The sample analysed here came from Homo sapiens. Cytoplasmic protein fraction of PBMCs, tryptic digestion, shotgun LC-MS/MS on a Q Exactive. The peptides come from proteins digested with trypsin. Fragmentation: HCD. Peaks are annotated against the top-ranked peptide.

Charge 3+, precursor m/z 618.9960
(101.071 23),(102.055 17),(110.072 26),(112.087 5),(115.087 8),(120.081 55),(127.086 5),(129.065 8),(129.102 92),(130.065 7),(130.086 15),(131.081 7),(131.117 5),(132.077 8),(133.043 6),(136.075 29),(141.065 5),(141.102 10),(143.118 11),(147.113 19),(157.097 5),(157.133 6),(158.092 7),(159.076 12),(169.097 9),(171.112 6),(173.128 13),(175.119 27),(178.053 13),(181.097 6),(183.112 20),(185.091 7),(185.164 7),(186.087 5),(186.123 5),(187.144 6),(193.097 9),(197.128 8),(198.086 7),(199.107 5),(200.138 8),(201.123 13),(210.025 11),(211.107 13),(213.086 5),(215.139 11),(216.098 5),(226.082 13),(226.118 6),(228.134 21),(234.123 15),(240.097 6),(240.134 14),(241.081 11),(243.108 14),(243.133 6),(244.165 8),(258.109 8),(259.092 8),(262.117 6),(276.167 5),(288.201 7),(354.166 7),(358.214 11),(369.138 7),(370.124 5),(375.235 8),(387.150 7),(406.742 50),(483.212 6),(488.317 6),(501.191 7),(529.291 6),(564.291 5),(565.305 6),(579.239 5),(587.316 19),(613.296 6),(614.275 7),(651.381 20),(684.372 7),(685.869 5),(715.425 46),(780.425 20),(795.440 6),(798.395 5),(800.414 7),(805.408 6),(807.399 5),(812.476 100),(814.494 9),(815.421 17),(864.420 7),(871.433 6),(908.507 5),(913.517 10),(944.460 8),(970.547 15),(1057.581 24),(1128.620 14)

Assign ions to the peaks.
147.113 y1 +K | 244.165 y2 +P | 715.425 y6 | 358.214 y6++ | 812.476 y7 +P | 406.742 y7++ | 913.517 y8 +T | 970.547 y9 +G | 1057.581 y10 +S | 529.291 y10++ | 1128.620 y11 +A | 685.869 y13++ +EL | 871.433 y16++ +NQE | 228.134 b2 +IN | 614.275 b5 +QEE | 798.395 b7 +LA | 129.102 y1-H2O | 130.086 y1-NH3 | 795.440 y7-NH3 | 805.408 y15-H2O++ | 211.107 b2-NH3 | 200.138 a2 | 198.086 internal ASG-H2O | 216.098 internal ASG | 369.138 internal QEE-H2O | 387.150 internal QEE | 501.191 internal NQEE | 101.071 immonium Q | 102.055 immonium E | 112.087 immonium R-NH3 | 120.081 immonium F

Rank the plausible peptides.
INQEELASGTPPARFPK
Estimated confidence: 99%
Other candidates: n/a

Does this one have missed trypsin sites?
1 missed, following R14.